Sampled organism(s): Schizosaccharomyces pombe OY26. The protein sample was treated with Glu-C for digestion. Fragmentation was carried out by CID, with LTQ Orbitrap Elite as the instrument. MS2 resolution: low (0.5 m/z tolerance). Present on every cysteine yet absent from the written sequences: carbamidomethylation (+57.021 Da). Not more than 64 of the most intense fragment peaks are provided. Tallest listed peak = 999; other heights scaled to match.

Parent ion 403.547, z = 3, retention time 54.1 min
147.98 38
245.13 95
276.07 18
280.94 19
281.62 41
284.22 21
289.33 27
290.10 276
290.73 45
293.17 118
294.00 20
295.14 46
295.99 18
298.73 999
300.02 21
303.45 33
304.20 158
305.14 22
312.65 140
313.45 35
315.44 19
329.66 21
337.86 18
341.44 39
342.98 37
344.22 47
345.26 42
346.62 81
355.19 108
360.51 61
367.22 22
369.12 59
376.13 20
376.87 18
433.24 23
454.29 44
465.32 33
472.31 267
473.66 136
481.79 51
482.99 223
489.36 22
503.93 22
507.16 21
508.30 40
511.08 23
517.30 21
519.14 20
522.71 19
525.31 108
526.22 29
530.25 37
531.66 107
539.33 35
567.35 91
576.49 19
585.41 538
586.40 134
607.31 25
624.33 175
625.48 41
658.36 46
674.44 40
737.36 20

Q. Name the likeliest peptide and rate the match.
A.
1. SAHDNVLKVPE (99%)

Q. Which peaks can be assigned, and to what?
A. y2 at 245.13, y3 at 344.22, y4 at 472.31, y5 at 585.41, y5²⁺ at 293.17, b5 at 525.31, b6 at 624.33, b6²⁺ at 312.65, b7 at 737.36, b8²⁺ at 433.24, b9²⁺ at 482.99, b10²⁺ at 531.66, y4-H2O at 454.29, y5-H2O at 567.35, b5 isotope at 526.22, y5 isotope at 586.40, b6 isotope at 625.48

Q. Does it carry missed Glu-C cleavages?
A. It has none.